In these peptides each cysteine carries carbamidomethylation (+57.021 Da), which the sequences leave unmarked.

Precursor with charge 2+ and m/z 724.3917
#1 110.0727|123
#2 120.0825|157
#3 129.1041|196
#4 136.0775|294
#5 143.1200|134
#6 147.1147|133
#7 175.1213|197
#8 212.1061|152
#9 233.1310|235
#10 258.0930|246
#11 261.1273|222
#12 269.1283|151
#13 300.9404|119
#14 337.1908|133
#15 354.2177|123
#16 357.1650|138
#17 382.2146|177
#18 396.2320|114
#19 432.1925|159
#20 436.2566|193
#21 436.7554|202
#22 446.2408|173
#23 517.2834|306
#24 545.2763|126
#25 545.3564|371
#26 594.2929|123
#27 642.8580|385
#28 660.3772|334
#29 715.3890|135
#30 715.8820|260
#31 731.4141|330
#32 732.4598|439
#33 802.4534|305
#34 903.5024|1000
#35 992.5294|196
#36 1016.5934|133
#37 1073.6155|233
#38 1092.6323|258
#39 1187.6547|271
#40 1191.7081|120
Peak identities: y1 at 175.1213, y6 at 660.3772, y7 at 731.4141, y8 at 802.4534, y9 at 903.5024, y10 at 1016.5934, y11 at 1073.6155, y12 at 1187.6547, y13(2+) at 642.8580, b2 at 261.1273, b4 at 432.1925, b5 at 545.2763, b3-18 at 357.1650, a2 at 233.1310, a5 at 517.2834, parent-18(2+) at 715.3890, parent-17(2+) at 715.8820, int(PN) at 212.1061, int(PNG) at 269.1283, int(PNGI) at 382.2146, immonium Y at 136.0775
Candidate sequences:
- YPNGITAAN[+0.9840]GLTVR (98%)
PTMs: deamidation on N9; Theoretical neutral mass: 1446.7467 Da; Share of listed intensity explained: 61%; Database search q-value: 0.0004

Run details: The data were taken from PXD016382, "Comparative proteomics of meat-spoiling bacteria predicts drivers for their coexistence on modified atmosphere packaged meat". Sample details: material: bacterial cells; medium: meat simulation medium; time: exponential growth phase. The protease here was trypsin. Mass spectrometer: Q Exactive HF-X. Fragmentation method: HCD.